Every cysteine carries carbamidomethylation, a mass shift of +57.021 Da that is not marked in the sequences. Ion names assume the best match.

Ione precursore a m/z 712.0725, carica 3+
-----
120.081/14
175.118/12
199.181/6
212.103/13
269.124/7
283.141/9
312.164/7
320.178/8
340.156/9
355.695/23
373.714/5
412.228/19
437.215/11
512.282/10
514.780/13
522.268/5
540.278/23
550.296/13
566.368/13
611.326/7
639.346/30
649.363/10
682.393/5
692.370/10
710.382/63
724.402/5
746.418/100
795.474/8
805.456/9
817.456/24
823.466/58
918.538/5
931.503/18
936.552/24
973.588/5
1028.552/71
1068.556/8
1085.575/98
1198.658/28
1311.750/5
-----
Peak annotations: 120.081: imm. F | 175.118: y1 | 212.103: int(PN) | 269.124: int(GPN) | 283.141: int(PNA) | 373.714: y6++ | 437.215: y3 | 512.282: a7 | 514.780: y9++ | 522.268: b7-H2O | 540.278: b7 | 550.296: y4 | 639.346: b8 | 649.363: y5 | 682.393: a9 | 692.370: b9-H2O | 710.382: b9 | 746.418: y6 | 795.474: a10 | 805.456: b10-H2O | 817.456: y7 | 823.466: b10 | 918.538: b11-H2O | 931.503: y8 | 936.552: b11 | 1028.552: y9 | 1068.556: y10-NH3 | 1085.575: y10 | 1198.658: y11 | 1311.750: y12
Best candidate: PTGGVGAVALLIGPNAPVIFDR
Probability correct: 99%
Modified residues: none | Calculated monoisotopic mass: 2133.1946 Da | Matched intensity: 88% | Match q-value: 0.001 | Protein's organism: Rattus norvegicus

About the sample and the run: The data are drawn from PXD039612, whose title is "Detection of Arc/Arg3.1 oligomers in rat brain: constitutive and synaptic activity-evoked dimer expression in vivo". Sample from Rattus norvegicus. The enzyme used for digestion was trypsin. Note that the data were acquired on Orbitrap Exploris 480 with HCD fragmentation.